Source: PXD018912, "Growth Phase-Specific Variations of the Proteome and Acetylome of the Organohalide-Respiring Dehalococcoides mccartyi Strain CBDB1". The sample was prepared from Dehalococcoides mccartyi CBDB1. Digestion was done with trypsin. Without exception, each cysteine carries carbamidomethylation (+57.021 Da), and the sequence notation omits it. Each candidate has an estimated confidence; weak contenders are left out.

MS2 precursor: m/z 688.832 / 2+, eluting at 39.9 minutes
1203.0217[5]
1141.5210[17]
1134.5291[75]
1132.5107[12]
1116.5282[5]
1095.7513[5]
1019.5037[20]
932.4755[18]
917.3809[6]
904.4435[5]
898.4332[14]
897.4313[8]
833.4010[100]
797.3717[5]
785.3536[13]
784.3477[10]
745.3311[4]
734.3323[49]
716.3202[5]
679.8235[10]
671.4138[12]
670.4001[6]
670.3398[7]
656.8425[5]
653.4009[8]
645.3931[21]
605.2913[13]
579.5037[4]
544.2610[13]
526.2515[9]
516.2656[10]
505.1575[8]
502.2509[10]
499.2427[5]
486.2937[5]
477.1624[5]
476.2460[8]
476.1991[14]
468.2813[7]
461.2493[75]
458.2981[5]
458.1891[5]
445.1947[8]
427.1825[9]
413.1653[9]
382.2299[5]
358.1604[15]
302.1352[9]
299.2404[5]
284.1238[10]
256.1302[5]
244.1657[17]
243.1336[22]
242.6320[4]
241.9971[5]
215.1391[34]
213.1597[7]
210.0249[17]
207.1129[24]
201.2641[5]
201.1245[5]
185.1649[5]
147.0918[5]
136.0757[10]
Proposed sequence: LEDSVVEEETAR
Est. probability: 99%
Elemental formula: C56H93N15O25 | Theoretical neutral mass: 1375.6467 Da | Matched intensity: 51% | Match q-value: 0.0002 | Precursor neutral mass: 1375.649 Da | Residues whose order the peaks leave open: L1-E2, E9-R12
Assigned peaks: 833.4010 is y7; 1134.5291 is y10; 734.3323 is y6; 215.1391 is a2; 243.1336 is b2; 1019.5037 is y9; 932.4755 is y8; 358.1604 is b3; 605.2913 is y5; 544.2610 is b5; 516.2656 is a5; 679.8235 is prec-H2O(2+); 284.1238 is internal-DSV-H2O; 526.2515 is b5-H2O; 427.1825 is b4-H2O; 302.1352 is internal-DSV; 445.1947 is b4; 476.2460 is y4; 716.3202 is y6-H2O; 1116.5282 is y10-H2O